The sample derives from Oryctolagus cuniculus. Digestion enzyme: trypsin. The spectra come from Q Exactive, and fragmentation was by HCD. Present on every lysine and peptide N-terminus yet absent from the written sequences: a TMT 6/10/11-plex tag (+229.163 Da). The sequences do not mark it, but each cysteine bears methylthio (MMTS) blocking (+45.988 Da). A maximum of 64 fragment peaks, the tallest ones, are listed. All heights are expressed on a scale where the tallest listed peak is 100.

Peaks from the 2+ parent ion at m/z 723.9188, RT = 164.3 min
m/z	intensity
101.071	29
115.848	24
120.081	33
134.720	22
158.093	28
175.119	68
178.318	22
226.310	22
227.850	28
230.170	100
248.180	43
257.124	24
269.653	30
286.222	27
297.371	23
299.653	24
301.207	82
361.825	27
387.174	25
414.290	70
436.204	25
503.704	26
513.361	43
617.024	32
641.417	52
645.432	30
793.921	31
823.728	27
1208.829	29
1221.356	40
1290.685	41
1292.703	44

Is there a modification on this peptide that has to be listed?
Modifications to report: none.

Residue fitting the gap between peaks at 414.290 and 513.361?
Between the peaks lies a gap of 99.071, matching valine (V), for which the residue mass is 99.068.

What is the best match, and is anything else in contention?
ALVQQVEQFR
Conf.: near certain, 98%

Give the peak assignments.
101.071 (imm. Q); 120.081 (imm. F); 158.093 (y1-17); 175.119 (y1); 230.170 (whole tag); 301.207 (b1); 414.290 (b2); 513.361 (b3); 641.417 (b4)

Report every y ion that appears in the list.
y1.

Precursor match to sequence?
Calculated m/z 723.9170 implies an error of +2.6 ppm.

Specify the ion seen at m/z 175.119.
m/z 175.119 is due to y1, that is, the last residue (R), charge 1+.

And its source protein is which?
Apolipoprotein A-IV (APOA4, B7NZM0), residues 317 to 326.